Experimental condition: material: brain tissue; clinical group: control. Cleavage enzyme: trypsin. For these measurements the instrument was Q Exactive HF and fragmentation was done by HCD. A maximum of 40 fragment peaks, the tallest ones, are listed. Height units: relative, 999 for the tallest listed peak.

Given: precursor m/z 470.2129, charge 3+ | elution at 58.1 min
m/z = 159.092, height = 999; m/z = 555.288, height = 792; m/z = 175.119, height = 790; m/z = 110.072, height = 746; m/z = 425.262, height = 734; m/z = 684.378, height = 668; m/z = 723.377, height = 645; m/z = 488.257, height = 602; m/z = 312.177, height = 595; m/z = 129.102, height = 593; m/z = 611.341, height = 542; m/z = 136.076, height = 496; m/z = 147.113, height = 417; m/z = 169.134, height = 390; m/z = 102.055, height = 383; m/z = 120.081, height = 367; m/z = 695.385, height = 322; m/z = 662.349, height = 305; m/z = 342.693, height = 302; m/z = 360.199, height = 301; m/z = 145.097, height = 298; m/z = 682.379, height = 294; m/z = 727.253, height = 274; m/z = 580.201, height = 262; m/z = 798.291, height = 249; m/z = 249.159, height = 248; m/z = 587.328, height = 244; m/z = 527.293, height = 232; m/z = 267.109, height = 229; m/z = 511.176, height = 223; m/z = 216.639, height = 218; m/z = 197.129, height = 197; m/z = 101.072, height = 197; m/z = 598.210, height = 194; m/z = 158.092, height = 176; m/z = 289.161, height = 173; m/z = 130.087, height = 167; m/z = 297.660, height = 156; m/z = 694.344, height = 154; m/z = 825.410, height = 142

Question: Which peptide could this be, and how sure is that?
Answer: HEDESEAWLHR
Conf.: confident
Next best: none found

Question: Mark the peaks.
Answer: 175.119 (y1) | 312.177 (y2) | 425.262 (y3) | 611.341 (y4) | 682.379 (y5) | 267.109 (b2) | 511.176 (b4) | 598.210 (b5) | 727.253 (b6) | 798.291 (b7) | 158.092 (y1-NH3) | 297.660 (y4-NH3++) | 580.201 (b5-H2O) | 102.055 (imm. E) | 110.072 (imm. H) | 159.092 (imm. W)
Probably co-isolated: DRPSVPAPVQAGGR, 3+, precursor 469.59. Ions: 289.161 (y3) | 360.199 (y4) | 488.257 (y5) | 555.288 (b5) | 587.328 (y6) | 684.378 (y7) | 723.377 (b7)